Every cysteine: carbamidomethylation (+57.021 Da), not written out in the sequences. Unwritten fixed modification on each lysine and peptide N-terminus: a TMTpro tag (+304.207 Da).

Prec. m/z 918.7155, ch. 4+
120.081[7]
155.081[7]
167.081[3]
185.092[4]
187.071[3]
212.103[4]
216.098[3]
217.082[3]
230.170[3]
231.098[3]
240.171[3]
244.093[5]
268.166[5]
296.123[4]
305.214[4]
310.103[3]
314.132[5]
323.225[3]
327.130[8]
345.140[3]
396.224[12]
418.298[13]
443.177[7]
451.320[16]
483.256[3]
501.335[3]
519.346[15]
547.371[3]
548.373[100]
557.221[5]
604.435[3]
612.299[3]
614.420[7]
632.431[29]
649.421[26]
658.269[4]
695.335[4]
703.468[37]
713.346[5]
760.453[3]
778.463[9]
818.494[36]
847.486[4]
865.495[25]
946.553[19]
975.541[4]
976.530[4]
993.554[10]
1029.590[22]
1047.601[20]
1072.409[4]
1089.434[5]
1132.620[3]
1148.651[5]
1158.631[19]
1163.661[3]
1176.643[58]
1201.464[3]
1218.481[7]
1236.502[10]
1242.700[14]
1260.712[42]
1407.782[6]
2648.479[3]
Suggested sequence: ITIADQTEPSEENTSTENFPGLQSETPK, probability 0.99
Modified residues: only the fixed ones; Molecular formula: C145[13C]14H253N35[15N]4O59; Monoisotopic mass: 3670.8347 Da; Precursor mass error: -0.5 ppm; Share of listed intensity explained: 90%; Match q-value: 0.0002; From protein: DNA-directed RNA polymerase II subunit GRINL1A (Polr2m, Q91XQ4); Protein positions: 196-223; Species: Rattus norvegicus; Precursor neutral mass: 3670.833 Da; Order not fixed by the main ion series: P9-N18, G21-L22
Labelled peaks: Imm-F = 120.081, int(PG) = 155.081, int(PS-H2O) = 167.081, int(PS) = 185.092, int(AD) = 187.071, int(NT) = 216.098, int(SE) = 217.082, int(TE) = 231.098, int(DQ) = 244.093, int(PGL) = 268.166, cleaved tag = 305.214, int(DQT-H2O) = 327.130, int(DQT) = 345.140, int(PGLQ) = 396.224, b1 = 418.298, int(EPSE) = 443.177, y1 = 451.320, int(PGLQS) = 483.256, b2-H2O = 501.335, b2 = 519.346, y2 = 548.373, int(PSEEN) = 557.221, a3 = 604.435, int(PGLQSE) = 612.299, b3-H2O = 614.420, b3 = 632.431, y3 = 649.421, int(PSEENT) = 658.269, b4 = 703.468, y4-H2O = 760.453, y4 = 778.463, b5 = 818.494, y5-H2O = 847.486, y5 = 865.495, b6 = 946.553, y6-H2O = 975.541, y6-NH3 = 976.530, y6 = 993.554, b7-H2O = 1029.590, b7 = 1047.601, a8 = 1148.651, b8-H2O = 1158.631, y8 = 1163.661, b8 = 1176.643, y9-H2O = 1242.700, y9 = 1260.712, y10 = 1407.782

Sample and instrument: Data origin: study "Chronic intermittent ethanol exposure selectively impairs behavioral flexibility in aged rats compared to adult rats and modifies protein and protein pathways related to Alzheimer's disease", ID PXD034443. Sample organism: Rattus norvegicus. Conditions of this sample: material: hippocampus; time: young adult (8 weeks old at start); tmt mix: ethanol gavage and water gavage rats; fraction: 16. Proteins were proteolysed with trypsin. Data acquired on Q Exactive HF.